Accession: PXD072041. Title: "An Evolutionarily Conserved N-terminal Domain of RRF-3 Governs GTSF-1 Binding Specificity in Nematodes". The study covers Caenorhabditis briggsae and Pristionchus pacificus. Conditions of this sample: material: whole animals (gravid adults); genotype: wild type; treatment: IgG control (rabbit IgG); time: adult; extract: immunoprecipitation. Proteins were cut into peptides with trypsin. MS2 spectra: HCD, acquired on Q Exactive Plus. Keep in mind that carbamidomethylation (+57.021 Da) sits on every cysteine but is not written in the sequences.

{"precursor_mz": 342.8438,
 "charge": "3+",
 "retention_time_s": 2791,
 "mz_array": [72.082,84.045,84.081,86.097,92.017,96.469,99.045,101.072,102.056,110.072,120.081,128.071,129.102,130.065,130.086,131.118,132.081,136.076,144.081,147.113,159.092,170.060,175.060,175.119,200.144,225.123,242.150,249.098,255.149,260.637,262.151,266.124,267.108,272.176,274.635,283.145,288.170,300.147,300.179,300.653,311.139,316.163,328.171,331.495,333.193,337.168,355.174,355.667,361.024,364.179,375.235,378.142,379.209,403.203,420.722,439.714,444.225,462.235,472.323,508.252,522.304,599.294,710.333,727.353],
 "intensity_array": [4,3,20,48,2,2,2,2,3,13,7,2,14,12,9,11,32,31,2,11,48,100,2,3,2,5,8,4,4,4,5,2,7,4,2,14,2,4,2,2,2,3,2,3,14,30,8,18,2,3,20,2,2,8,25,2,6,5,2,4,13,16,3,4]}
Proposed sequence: WLQHEWK (confident, 99%)
Modified residues: none | Molecular formula: C50H67N13O11 | Matched intensity: 55% | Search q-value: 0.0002
Interpreted peaks:
86.097 → imm(L/I)
159.092 → imm(W)
337.168 → p-NH3³⁺
420.722 → y6²⁺
84.081 → imm(K-NH3)
355.667 → y5-NH3²⁺
599.294 → y4
129.102 → y1-H2O
283.145 → b4²⁺
333.193 → y2
110.072 → imm(H)
147.113 → y1
130.086 → y1-NH3
355.174 → y5-H2O²⁺
242.150 → internal LQ
267.108 → internal HE
444.225 → y3-H2O
462.235 → y3
727.353 → y5
300.147 → y4²⁺
272.176 → a2
508.252 → internal LQHE
249.098 → internal HE-H2O
710.333 → y5-NH3
102.056 → imm(E)
84.045 → imm(E-H2O)
316.163 → y2-NH3
364.179 → y5²⁺
379.209 → internal LQH
274.635 → b4-NH3²⁺
101.072 → imm(Q)
266.124 → internal QH